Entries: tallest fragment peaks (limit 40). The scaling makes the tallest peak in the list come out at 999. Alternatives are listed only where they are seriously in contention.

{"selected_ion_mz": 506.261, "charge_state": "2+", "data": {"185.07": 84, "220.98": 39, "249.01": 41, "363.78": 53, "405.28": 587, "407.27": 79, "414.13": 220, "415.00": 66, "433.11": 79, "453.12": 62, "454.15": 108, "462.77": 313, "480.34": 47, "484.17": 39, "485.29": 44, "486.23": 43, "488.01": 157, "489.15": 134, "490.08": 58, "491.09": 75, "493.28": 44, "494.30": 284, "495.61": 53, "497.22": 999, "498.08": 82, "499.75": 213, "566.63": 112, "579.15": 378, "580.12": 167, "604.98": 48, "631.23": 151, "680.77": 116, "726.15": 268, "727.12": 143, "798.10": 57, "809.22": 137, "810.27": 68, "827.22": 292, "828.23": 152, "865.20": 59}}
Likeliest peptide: SPTFGDFLK
Confidence: 0.99
Modified residues: none; Molecular formula: C48H70N10O14; Monoisotopic mass: 1010.5073 Da; Matched intensity: 66%; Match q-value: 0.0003; Taxon: Ceratopteris richardii
Ions assigned: 497.22 = precursor-H2O++, 405.28 = y7-H2O++, 579.15 = y5, 462.77 = y8++, 827.22 = y7, 726.15 = y6, 414.13 = y7++, 580.12 = y5 isotope, 828.23 = y7 isotope, 727.12 = y6 isotope, 809.22 = y7-H2O, 185.07 = b2, 407.27 = y3, 433.11 = b4, 865.20 = b8, 363.78 = y6++, 604.98 = b6

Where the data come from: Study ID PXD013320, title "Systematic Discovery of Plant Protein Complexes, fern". The origin of the sample is Ceratopteris richardii. The proteins underwent trypsin digestion. Acquisition instrument: Orbitrap Fusion. Fragment m/z values are accurate only to about 0.5.